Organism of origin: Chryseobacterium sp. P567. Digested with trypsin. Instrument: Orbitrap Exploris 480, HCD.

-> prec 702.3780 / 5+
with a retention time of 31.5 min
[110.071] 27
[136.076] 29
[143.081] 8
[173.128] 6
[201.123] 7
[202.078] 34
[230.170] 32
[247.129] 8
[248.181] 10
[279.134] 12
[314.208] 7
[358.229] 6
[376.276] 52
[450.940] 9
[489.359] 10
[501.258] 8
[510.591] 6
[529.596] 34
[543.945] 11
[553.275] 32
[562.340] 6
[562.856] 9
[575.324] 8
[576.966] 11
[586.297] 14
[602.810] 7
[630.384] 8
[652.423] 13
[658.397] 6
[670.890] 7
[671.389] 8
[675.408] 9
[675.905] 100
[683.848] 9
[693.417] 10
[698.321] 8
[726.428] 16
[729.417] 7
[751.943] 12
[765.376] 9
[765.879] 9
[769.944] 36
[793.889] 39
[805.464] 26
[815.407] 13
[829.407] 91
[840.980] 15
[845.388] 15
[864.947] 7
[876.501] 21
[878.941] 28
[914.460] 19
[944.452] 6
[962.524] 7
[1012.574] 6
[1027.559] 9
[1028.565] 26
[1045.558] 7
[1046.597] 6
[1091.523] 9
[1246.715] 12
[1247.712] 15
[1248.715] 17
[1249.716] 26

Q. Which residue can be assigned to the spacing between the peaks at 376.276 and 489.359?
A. The match is leucine or isoleucine (L/I): gap 113.083, residue mass 113.084.

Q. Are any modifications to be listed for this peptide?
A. Yes. To be listed: a TMT 6/10/11-plex tag on the N-terminus, carbamidomethylation on C9, a TMT 6/10/11-plex tag on K22 and a TMT 6/10/11-plex tag on K26.

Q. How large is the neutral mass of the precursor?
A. 3506.854 Da, calculated as (m/z − 1.00728) × 5.

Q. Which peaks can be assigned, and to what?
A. 376.276 y1+ +K[+229.1629]; 489.359 y2+ +L; 652.423 y3+ +Y; 562.856 y5++ +K[+229.1629]D; 675.905 y7++ +PE; 450.940 y7+++; 726.428 y8++ +T; 769.944 y9++ +S; 805.464 y10++ +A; 840.980 y11++ +A; 876.501 y12++ +A; 1012.574 b7+; 575.324 b8++ +H; 683.848 b10++ +C[+57.0215]G; 765.376 b11++ +Y; 510.591 b11+++; 793.889 b12++ +G; 529.596 b12+++; 829.407 b13++ +A; 553.275 b13+++; 878.941 b14++ +V; 586.297 b14+++; 914.460 b15++ +A; 143.081 int(AA); 110.071 imm. H; 136.076 imm. Y; 230.170 intact tag; 765.879 b11++ iso1

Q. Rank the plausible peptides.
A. [+229.1629]-GLIFTNHHC[+57.0215]GYGAVAAASTPEK[+229.1629]DYLK[+229.1629]
Match probability: 99%

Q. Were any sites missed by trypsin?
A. 1 (after K22).

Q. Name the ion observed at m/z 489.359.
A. Assignment for m/z 489.359: y2+, i.e. the last 2 residues (LK), charge 1+.